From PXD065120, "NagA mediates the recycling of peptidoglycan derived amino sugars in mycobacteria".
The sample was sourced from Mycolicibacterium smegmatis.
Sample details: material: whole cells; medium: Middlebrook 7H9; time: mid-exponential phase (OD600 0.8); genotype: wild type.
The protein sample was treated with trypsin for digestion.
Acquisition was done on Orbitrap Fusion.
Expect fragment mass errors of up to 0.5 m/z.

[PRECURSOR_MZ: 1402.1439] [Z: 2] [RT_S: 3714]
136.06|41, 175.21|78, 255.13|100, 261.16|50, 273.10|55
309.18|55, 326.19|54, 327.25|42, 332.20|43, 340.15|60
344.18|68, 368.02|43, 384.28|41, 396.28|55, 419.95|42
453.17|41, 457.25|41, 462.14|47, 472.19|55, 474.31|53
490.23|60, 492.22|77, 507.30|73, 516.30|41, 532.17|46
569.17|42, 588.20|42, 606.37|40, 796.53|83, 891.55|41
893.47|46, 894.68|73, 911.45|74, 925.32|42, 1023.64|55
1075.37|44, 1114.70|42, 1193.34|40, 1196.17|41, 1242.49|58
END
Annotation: 261.16 [y2 +NK] | 332.20 [y3 +A] | 532.17 [y5 +EA] | 796.53 [y7 +YT] | 925.32 [y8 +E] | 1242.49 [y11 +GPY] | 273.10 [b3 +NGT] | 344.18 [b4 +A] | 507.30 [b5 +Y] | 606.37 [b6 +V] | 1075.37 [b12] | 255.13 [b3-H2O] | 326.19 [b4-H2O] | 490.23 [b5-NH3] | 588.20 [b6-H2O] | 136.06 [Y immonium]
Candidates, best first:
  NGTAYVQAGGGVVADSNGPYEYTEAANK (strong, 90%)
Monoisotopic mass: 2802.2733 Da; Precursor error: -0.0 ppm; Cleavages seen: 11 of 27; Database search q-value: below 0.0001; Protein: Anthranilate synthase component 1 (trpE, A0QX93); Position in protein: 480-507; Organism: Mycolicibacterium smegmatis; Measured neutral mass: 2802.273 Da; Stretches of unproven order: N1-T3, Q7-V12, V13-N17, G18-Y20, Y22-T23, E24-A25, N27-K28